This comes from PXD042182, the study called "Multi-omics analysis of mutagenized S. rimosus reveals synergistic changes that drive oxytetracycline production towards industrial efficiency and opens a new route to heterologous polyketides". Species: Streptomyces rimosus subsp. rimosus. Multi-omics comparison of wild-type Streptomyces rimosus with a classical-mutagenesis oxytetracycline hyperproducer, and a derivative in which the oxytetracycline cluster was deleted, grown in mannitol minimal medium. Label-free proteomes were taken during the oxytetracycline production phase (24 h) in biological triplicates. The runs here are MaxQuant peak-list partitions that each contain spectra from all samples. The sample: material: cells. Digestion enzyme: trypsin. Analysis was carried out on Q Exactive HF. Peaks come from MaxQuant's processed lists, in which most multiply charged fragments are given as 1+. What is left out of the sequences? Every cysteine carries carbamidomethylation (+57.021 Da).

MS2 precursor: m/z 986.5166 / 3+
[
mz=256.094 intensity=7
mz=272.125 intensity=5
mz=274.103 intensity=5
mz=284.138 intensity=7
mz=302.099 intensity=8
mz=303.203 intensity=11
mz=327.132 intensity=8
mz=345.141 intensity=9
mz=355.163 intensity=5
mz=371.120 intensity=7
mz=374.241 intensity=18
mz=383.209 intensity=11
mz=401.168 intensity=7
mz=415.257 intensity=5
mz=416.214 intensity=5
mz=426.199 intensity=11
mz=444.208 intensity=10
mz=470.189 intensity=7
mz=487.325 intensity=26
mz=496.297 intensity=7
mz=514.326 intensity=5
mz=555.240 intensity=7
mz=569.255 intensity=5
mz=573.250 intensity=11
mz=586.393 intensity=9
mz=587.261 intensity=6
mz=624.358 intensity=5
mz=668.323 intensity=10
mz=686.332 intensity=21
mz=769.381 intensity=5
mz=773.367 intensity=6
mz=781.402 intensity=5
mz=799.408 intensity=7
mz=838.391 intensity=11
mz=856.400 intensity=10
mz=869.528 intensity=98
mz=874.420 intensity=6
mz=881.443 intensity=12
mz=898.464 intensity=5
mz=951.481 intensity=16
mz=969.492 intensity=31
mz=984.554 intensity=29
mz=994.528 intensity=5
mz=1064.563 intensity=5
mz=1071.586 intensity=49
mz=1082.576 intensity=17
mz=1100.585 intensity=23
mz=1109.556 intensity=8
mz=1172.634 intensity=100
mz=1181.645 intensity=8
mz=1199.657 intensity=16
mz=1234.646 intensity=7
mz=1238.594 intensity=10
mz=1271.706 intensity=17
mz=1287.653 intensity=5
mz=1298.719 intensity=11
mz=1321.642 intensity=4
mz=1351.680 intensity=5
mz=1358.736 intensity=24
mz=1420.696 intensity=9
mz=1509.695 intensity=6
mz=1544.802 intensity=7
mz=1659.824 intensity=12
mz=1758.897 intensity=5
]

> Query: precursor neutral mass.
Mass (neutral) 2956.528 Da, computed as (m/z − 1.00728) × 3.

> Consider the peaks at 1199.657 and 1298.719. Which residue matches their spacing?
The interval measures 99.062 and matches valine (V), residue mass 99.068.

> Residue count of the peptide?
29 residues in total.

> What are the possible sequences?
1. AGDTVELSTLLVVDGESVTSDPWVLAGVK: 99%

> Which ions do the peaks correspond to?
int. GDT-H2O (256.094), int. VDG (272.125), int. GDT (274.103), int. PW (284.138), int. DGE (302.099), y3 (303.203), b4-H2O (327.132), b4 (345.141), y4 (374.241), int. PWV (383.209), int. VDGE (401.168), int. LSTL (415.257), a5 (416.214), b5-H2O (426.199), b5 (444.208), y5 (487.325), b6-H2O (555.240), b6 (573.250), y6 (586.393), b7-H2O (668.323), b7 (686.332), b8 (773.367), b9-H2O (856.400), y8 (869.528), b9 (874.420), b10-H2O (969.492), y9 (984.554), y10 (1071.586), b11-H2O (1082.576), b11 (1100.585), y11 (1172.634), b12-H2O (1181.645), b12 (1199.657), y12 (1271.706), b13 (1298.719), y13 (1358.736), y15 (1544.802), y16 (1659.824), y17 (1758.897)

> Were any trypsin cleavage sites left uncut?
None present.

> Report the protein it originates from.
Large ribosomal subunit protein bL21 (rplU, A0ABY3Z751), residues 30 to 58.